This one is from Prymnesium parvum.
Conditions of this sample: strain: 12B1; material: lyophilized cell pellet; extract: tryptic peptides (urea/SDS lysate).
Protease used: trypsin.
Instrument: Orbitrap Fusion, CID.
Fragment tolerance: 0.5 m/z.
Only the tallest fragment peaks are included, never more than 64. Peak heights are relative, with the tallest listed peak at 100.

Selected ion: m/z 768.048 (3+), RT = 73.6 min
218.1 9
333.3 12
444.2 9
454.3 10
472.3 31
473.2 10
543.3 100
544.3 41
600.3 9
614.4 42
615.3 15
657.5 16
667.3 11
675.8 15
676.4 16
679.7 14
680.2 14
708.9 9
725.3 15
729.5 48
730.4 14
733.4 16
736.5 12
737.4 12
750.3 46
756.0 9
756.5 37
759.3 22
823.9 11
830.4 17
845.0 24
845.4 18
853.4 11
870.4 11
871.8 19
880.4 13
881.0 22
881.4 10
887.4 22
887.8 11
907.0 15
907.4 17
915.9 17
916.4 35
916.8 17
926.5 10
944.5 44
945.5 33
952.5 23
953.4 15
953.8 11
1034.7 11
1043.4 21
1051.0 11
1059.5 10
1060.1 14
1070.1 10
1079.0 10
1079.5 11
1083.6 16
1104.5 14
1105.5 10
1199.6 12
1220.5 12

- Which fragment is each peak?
  218.1 is y2 +AK | 333.3 is y3 +D | 543.3 is y5 +PL | 614.4 is y6 +A | 729.5 is y7 +D | 830.4 is y8 +T | 887.4 is y9 +G | 944.5 is y10 +G | 1104.5 is y11 +C[Carbamidomethyl] | 675.8 is y13(2+) +MD | 725.3 is y14(2+) +V | 916.4 is y18(2+) | 1059.5 is y21(2+) +SSL | 472.3 is b5 | 657.5 is b7 +GK | 952.5 is b10 +PVV | 1083.6 is b11 +M | 600.3 is b12(2+) +D | 680.2 is b13(2+) +C[Carbamidomethyl] | 845.0 is b17(2+) | 880.4 is b18(2+) +A | 926.5 is y10-H2O | 454.3 is b5-H2O | 736.5 is b8-H2O | 444.2 is y9(2+) or a5 | 473.2 is b5+i | 544.3 is y5+i | 615.3 is y6+i | 730.4 is y7+i | 945.5 is y10+i | 953.4 is b10+i | 1105.5 is y11+i

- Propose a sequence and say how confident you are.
  LASSLGKPVVMDC[Carbamidomethyl]GGTDAPLDAK
Estimated confidence: 0.99